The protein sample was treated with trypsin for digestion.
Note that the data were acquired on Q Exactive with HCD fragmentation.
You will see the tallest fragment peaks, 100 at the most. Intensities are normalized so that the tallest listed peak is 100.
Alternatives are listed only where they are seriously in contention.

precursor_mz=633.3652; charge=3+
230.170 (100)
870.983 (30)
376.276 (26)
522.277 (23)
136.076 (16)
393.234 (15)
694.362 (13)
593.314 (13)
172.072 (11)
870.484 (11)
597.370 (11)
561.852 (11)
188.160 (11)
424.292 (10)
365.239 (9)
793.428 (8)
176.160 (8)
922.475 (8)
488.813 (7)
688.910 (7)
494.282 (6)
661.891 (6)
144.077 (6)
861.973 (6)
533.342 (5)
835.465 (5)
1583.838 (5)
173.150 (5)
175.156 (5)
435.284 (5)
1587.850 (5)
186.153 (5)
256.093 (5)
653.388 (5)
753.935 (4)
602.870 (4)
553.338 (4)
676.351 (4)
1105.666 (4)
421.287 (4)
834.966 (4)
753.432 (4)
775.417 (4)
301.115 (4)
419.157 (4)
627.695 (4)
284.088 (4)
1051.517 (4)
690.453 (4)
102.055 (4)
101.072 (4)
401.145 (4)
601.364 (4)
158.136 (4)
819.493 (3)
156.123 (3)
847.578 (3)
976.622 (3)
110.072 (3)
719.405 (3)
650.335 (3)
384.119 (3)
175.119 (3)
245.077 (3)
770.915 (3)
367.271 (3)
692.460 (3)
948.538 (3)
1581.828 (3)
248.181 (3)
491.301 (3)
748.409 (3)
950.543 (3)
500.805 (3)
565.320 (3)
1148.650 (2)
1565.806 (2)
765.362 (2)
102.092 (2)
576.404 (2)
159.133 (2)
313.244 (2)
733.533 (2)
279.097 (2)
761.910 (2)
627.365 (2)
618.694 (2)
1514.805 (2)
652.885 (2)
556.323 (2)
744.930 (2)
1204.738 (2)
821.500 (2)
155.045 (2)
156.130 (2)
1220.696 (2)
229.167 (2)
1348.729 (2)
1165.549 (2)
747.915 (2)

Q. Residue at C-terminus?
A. The residue is lysine (K).

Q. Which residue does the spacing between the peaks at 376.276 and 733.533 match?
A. The gap amounts to 357.257; the matching residue is lysine (K) with a TMT 6/10/11-plex tag at residue mass 357.258.

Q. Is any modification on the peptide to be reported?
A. Yes, specifically a TMT 6/10/11-plex tag on the N-terminus, a TMT 6/10/11-plex tag on K9 and a TMT 6/10/11-plex tag on K10.

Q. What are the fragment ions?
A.
y1 +K[+229.1629]: 376.276
y2 +K[+229.1629]: 733.533
y2 2+: 367.271
y3 +N: 847.578
y3 2+: 424.292
y4 +E: 976.622
y4 2+: 488.813
y5 +E: 1105.666
y5 2+: 553.338
y6 +V: 1204.738
y6 2+: 602.870
y7 2+ +T: 653.388
y8 2+ +A: 688.910
y9 2+ +E: 753.432
b1 +[+229.1629]-Y: 393.234
b2 +E: 522.277
b3 +A: 593.314
b4 +T: 694.362
b5 +V: 793.428
b6 +E: 922.475
b7 +E: 1051.517
b8 +N: 1165.549
b9 2+ +K[+229.1629]: 761.910
b4-H2O: 676.351
b5-H2O: 775.417
a1: 365.239
a2: 494.282
a3: 565.320
precursor-H2O 3+: 627.365
precursor-NH3 3+: 627.695
immonium E: 102.055
immonium Y: 136.076
tag ion: 230.170
y9 2+ iso1: 753.935

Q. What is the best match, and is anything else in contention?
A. [+229.1629]-YEATVEENK[+229.1629]K[+229.1629] 99%

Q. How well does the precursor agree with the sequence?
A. Calculated m/z: 633.3661; error: -1.5 ppm.

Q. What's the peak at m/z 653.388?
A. m/z 653.388 is labelled y7 2+, which refers to the last 7 residues (TVEENKK), charge 2+.

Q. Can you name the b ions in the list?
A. b1, b2, b3, b4, b5, b6, b7, b8 and b9.